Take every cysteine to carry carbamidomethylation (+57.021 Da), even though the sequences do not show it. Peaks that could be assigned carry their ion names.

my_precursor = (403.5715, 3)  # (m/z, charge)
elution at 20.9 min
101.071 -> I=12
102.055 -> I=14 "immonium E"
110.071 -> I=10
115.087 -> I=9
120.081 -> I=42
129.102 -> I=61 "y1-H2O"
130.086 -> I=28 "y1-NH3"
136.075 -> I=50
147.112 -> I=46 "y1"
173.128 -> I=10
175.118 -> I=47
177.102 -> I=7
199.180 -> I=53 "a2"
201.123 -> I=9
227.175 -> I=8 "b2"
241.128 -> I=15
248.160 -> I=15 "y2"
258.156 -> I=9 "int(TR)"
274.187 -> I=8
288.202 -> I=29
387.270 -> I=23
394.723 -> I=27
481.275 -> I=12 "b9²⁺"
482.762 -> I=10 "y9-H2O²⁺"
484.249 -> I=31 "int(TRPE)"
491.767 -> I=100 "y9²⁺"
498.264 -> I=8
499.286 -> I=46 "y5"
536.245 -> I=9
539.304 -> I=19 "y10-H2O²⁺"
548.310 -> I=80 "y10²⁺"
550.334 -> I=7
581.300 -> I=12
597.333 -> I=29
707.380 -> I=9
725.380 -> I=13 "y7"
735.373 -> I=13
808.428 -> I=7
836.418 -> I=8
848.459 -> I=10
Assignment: LLTRPEPPGTK (prob. 0.99)
Mods: none
Theoretical neutral mass: 1207.6925 Da
Explained intensity: 57%
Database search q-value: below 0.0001

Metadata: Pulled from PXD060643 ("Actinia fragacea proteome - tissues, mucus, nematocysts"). The sample comes from Actinia fragacea. Conditions of this sample: material: nematocysts; extract: SDT buffer protein extract, trypsin digest. Protease used: trypsin. Mass spectrometer used: Q Exactive HF.